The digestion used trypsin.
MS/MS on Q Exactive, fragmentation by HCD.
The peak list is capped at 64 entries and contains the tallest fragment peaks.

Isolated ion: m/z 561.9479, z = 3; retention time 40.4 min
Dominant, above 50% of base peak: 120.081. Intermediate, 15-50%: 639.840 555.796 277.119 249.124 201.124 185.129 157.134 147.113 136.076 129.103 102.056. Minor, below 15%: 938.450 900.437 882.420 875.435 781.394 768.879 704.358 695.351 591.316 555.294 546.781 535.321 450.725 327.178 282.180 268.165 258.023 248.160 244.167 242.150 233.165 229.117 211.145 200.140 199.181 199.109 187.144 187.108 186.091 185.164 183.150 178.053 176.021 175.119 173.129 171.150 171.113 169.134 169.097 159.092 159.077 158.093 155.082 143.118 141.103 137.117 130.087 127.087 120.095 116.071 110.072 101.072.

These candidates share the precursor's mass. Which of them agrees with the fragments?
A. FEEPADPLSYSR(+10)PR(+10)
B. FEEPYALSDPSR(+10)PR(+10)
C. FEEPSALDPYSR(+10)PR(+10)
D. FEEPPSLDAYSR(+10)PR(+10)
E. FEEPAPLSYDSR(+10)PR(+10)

Best fit: E

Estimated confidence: very strong
Fragment ions: immonium E (102.056); immonium F (120.081); immonium Y (136.076); internal PA-28 (141.103); internal PA (169.097); internal LS-28 (173.129); internal PL-28 (183.150); y1 (185.129); internal LS (201.124); internal PL (211.145); a2 (249.124); y4^2+ (268.165); b2 (277.119); y2 (282.180); y7^2+ (450.725); y4 (535.321); y9-18^2+ (546.781); y9^2+ (555.796); y10^2+ (591.316); y11^2+ (639.840); y12-18^2+ (695.351); y12^2+ (704.358); y13^2+ (768.879); y7-18 (882.420); y7 (900.437)